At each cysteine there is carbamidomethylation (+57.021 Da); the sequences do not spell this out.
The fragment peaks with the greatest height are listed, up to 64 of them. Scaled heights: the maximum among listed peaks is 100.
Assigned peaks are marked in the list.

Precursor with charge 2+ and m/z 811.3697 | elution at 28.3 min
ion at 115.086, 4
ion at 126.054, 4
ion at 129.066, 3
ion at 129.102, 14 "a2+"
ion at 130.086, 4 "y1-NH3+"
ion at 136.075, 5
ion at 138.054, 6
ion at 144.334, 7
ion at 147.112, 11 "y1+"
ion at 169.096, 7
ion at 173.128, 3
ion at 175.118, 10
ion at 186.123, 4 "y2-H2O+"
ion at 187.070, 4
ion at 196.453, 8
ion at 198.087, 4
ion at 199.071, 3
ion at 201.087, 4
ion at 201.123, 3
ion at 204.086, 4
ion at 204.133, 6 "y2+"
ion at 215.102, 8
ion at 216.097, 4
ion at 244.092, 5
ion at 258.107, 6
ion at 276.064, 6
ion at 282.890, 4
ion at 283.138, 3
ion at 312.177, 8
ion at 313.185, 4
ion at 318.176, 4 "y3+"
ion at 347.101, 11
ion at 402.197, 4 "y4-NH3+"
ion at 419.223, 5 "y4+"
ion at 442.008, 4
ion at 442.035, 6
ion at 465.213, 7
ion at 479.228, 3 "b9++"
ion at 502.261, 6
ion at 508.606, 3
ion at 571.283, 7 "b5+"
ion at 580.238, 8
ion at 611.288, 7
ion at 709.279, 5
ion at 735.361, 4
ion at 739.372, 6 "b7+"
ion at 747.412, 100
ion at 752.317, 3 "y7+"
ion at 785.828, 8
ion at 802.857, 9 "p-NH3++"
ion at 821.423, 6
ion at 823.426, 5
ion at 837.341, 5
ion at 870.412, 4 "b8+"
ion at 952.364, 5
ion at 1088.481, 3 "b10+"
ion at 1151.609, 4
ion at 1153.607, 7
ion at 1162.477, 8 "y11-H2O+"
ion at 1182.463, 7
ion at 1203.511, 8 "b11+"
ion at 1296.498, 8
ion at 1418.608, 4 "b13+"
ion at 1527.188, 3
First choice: VGREEPAMSMDTNGK
Certainty: high
Mods: none
Molecular formula: C64H108N20O25S2
Monoisotopic mass: 1620.7236 Da
Error: +0.8 ppm
Share of listed intensity explained: 24%
Backbone bonds with an ion: 9 of 14
Organism: Sparus aurata
Observed mass: 1620.725 Da
Order not fixed by the main ion series: V1-E5, P6-A7
Further peaks fit a co-eluting peptide: VDINTEDQEDGTCK (2+, m/z 812.34): 215.102 (b2+) | 465.213 (y4+) | 580.238 (y5+) | 709.279 (y6+) | 837.341 (y7+) | 952.364 (y8+) | 1296.498 (y11+)

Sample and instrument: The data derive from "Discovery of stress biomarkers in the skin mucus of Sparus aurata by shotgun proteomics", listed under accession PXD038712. The sample material stems from Sparus aurata. Sample details: material: skin mucus; treatment: hypoxia. Proteins were proteolysed with trypsin. Note that the instrument was Q Exactive.